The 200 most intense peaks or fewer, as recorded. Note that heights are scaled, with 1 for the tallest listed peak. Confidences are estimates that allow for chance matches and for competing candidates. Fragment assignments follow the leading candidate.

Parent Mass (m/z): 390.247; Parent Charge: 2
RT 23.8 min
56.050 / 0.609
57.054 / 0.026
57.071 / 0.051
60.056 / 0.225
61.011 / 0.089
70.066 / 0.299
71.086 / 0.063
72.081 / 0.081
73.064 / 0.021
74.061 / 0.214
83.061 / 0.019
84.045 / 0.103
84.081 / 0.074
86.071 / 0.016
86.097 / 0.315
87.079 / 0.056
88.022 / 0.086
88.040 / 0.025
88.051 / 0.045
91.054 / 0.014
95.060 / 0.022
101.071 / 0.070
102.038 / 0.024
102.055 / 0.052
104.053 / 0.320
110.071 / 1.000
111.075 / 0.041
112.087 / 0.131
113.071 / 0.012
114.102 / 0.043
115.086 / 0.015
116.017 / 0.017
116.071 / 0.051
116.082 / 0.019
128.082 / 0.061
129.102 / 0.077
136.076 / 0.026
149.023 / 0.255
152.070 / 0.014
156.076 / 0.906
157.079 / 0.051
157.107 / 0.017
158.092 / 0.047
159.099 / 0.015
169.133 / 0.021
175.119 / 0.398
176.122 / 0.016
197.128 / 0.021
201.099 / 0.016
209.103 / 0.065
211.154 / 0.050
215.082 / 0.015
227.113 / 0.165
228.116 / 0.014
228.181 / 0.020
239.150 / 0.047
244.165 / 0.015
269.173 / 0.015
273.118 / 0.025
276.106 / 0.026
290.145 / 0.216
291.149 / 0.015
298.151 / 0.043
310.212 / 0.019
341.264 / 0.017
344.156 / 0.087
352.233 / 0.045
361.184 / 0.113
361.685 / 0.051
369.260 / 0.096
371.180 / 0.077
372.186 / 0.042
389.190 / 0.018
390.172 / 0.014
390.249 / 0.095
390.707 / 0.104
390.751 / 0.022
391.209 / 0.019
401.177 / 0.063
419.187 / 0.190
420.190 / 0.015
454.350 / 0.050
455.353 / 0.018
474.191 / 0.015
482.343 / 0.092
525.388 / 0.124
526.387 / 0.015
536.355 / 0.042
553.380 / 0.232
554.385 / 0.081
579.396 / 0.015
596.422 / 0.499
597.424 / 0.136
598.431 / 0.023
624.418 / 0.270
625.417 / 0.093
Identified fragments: y1 (156.076); y2 (227.113); y3 (298.151); b3 (369.260); b4 (482.343); b5 (553.380); b6 (624.418); y2-H2O (209.103); b2-NH3 (239.150); b3-NH3 (352.233); b5-NH3 (536.355); a2 (228.181); a3 (341.264); a4 (454.350); a5 (525.388); a6 (596.422); p(2+) (390.249); imm(V) (72.081); imm(L/I) (86.097); imm(H) (110.071); imm(R-NH3) (112.087); imm(H) 13C (111.075); y1 13C (157.079); y2 13C (228.116); p(2+) 13C (390.751); a4 13C (455.353); a5 13C (526.387); b5 13C (554.385); a6 13C (597.424); a6 13C2 (598.431); b6 13C (625.417)
Putative peptide: RVLIAAH
Probability correct: 40%
Lower-ranked matches: RVIIAAH, 40%
The I/L forms fit the peaks equally well.

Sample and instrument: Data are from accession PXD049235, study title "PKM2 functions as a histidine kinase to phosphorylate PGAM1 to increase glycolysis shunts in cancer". Species of origin: Homo sapiens. The study asks how PGAM1 activity is upregulated in tumour cells and shows that PKM2 acts as a histidine kinase that phosphorylates PGAM1 at H11, which requires prior Src-mediated Y119 phosphorylation. Experimental condition: strain: A549; material: cells; extract: PGAM1 immunoprecipitate, in-gel digest. Proteins were digested with trypsin. Recorded with HCD fragmentation (instrument: Q Exactive HF).